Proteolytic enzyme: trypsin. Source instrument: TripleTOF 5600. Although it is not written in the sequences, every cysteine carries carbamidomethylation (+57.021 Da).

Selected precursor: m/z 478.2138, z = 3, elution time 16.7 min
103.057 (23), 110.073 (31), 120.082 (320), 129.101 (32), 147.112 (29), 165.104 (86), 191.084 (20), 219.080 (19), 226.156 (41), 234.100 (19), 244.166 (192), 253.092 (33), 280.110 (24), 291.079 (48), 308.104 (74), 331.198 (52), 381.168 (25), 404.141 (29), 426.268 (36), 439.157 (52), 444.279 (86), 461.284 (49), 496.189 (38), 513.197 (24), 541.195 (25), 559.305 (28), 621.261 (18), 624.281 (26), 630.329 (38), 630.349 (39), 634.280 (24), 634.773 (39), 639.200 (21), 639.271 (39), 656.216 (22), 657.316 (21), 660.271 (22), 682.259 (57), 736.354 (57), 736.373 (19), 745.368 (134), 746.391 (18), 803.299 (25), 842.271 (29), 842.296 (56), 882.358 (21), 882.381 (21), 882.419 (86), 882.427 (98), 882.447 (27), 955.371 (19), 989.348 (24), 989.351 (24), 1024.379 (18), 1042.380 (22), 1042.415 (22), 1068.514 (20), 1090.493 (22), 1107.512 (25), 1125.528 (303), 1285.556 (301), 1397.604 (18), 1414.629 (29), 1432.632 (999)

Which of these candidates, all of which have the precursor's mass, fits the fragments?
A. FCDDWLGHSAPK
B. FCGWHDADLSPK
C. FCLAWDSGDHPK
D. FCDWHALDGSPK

B. A count of matched b and y ions gives 5 for A, 13 for B, 5 for C and 6 for D.

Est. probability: 0.99
Matched peaks: 120.08 = imm. F, 129.10 = y1-H2O, 147.11 = y1, 226.16 = y2-H2O, 244.17 = y2, 253.09 = int(HD), 280.11 = a2, 308.10 = b2, 331.20 = y3, 381.17 = int(GWH), 426.27 = y4-H2O, 439.16 = int(HDAD), 444.28 = y4, 496.19 = int(GWHD), 541.20 = int(CGWH), 559.31 = y5, 630.35 = y6, 634.28 = y11-H2O^2+, 634.77 = y11-NH3^2+, 745.37 = y7, 882.43 = y8, 989.35 = b8, 1068.51 = y9, 1107.51 = y10-H2O, 1125.53 = y10, 1285.56 = y11, 1432.63 = precursor